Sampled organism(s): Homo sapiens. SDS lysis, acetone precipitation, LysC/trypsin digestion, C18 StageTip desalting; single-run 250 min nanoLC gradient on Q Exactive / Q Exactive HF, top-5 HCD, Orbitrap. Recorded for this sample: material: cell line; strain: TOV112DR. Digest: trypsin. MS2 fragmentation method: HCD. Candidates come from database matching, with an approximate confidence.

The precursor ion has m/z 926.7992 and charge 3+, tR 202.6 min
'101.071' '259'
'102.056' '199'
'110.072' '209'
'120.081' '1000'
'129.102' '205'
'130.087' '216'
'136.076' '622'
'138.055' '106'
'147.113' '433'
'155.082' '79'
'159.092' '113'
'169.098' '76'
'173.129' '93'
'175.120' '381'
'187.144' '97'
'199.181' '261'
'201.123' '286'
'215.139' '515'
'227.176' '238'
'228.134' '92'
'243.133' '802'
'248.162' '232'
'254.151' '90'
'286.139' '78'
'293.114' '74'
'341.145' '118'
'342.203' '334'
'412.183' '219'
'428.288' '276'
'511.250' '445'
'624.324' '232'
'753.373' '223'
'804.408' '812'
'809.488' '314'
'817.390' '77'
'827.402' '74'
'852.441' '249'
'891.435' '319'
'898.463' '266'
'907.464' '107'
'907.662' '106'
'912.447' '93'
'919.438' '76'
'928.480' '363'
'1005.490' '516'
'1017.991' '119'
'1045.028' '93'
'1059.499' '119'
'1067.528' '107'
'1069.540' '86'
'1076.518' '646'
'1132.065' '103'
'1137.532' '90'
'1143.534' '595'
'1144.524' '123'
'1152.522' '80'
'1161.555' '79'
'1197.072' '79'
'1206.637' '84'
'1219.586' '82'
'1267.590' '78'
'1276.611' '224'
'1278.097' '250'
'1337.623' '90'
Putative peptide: ELVPDQAVISDSTFSLANSPGSESVTK
Confidence in the match: 90%
Close rivals: -
Elemental formula: C119H192N30O46
Monoisotopic mass: 2777.3607 Da
Precursor error: +5.4 ppm
Bonds covered: 10 of 26
Protein: A-kinase anchor protein 13 (AKAP13, Q12802)
Taxon: Homo sapiens
Observed mass: 2777.376 Da
Residues the ladder does not order: E1-L2, P4-A7, I9-L16, P20-V25
Identified fragments: 147.113: y(1), 248.162: y(2), 804.408: y(8), 891.435: y(9), 1005.490: y(10), 1076.518: y(11), 243.133: b(2), 342.203: b(3), 753.373: b(7), 852.441: b(8), 129.102: y(1)-H2O, 130.087: y(1)-NH3, 1059.499: y(11)-NH3, 1161.555: y(23)-H2O 2+, 102.056: a(1), 215.139: a(2), 155.082: int PG, 173.129: int IS-CO, 201.123: int IS, 341.145: int PDQ, 412.183: int PDQA, 511.250: int PDQAV, 101.071: immonium Q, 120.081: immonium F